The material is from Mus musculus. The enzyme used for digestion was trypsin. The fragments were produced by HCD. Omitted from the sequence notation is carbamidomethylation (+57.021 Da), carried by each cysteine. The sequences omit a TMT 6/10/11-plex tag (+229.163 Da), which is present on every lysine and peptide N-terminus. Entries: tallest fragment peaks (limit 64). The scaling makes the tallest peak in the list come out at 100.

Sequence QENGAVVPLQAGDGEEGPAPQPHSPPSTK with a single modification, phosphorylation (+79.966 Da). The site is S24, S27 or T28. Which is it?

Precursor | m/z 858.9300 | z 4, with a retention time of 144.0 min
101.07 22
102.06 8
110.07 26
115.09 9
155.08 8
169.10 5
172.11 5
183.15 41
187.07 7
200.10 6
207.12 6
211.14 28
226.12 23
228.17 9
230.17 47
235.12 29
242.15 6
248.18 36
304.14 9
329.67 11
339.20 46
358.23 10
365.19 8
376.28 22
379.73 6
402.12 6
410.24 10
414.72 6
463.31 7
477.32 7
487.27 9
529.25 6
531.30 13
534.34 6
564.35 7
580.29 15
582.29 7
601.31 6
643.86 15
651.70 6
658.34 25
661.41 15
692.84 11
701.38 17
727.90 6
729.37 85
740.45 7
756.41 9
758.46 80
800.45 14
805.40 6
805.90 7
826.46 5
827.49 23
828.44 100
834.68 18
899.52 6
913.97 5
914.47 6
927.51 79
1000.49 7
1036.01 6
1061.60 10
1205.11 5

A modification at S24 accounts for y3 at 564.35, y4 at 661.41 and y5 at 758.46, whereas one at S27 does not. The evidence from y2 at 477.32, y4 at 661.41 and y5 at 758.46 fits S24 and not T28. The modified residue is S24: QENGAVVPLQAGDGEEGPAPQPHS[Phospho]PPSTK.

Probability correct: 0.99
Fragment ions:
* 376.28 = y1
* 477.32 = y2
* 564.35 = y3
* 661.41 = y4
* 758.46 = y5
* 379.73 = y5^2
* 580.29 = y8^2
* 692.84 = y10^2
* 805.40 = y13^2
* 358.23 = b1
* 487.27 = b2
* 601.31 = b3
* 658.34 = b4
* 729.37 = b5
* 828.44 = b6
* 927.51 = b7
* 740.45 = y5-18
* 827.49 = y6-98
* 1061.60 = y8-98
* 531.30 = y8-98^2
* 643.86 = y10-98^2
* 727.90 = y12-98^2
* 756.41 = y13-98^2
* 913.97 = y16-98^2
* 701.38 = a5
* 800.45 = a6
* 899.52 = a7
* 155.08 = internal-GP
* 169.10 = internal-PA
* 172.11 = internal-QA-28
* 183.15 = internal-PL-28
* 187.07 = internal-GE
* 200.10 = internal-QA
* 207.12 = internal-PH-28
* 211.14 = internal-PL
* 226.12 = internal-PQ
* 235.12 = internal-PH
* 242.15 = internal-LQ
* 339.20 = internal-PLQ
* 402.12 = internal-PHS[Phospho]
* 410.24 = internal-PLQA
* 582.29 = internal-PLQAGD
* 101.07 = Imm-Q
* 102.06 = Imm-E
* 110.07 = Imm-H
* 230.17 = intact tag
* 805.90 = y13^2 isotope
* 914.47 = y16-98^2 isotope